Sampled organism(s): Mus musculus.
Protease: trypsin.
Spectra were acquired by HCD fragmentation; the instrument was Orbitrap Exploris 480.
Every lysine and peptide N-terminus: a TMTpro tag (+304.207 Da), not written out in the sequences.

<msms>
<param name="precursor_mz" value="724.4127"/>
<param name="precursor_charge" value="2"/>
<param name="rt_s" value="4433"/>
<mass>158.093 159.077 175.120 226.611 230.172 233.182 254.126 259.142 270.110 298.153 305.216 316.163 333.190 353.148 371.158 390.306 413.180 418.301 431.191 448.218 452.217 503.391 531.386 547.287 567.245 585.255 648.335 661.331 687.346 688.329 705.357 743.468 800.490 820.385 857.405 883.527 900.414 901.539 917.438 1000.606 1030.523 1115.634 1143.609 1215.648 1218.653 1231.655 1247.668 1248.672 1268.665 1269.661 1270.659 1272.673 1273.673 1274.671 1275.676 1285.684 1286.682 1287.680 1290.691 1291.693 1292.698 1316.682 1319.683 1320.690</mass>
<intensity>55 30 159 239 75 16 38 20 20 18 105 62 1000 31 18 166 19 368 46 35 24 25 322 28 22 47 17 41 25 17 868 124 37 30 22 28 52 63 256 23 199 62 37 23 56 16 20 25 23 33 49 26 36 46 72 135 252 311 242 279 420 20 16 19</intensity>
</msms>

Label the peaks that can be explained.
y3 (333.19), y7 (705.36), b1 (418.30), b2 (531.39), y9 (917.44), y10 (1030.52), a1 (390.31), y1 (175.12), b4 (743.47), whole tag (305.22), b6 (901.54), b8 (1115.63), y3-NH3 (316.16), y1-NH3 (158.09), y9-NH3 (900.41), int PDGTVD (585.26), y4-NH3 (431.19), b5 (800.49), y4 (448.22), y8 (820.39), int GT (159.08), y5 (547.29), b6-H2O (883.53), a2 (503.39), y7-H2O (687.35), b7 (1000.61), y2-NH3 (259.14), int PDG (270.11), int PDGT (371.16), y6 (648.34), y7-NH3 (688.33)

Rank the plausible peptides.
- ILPDGTVDGTR (confidence 0.99)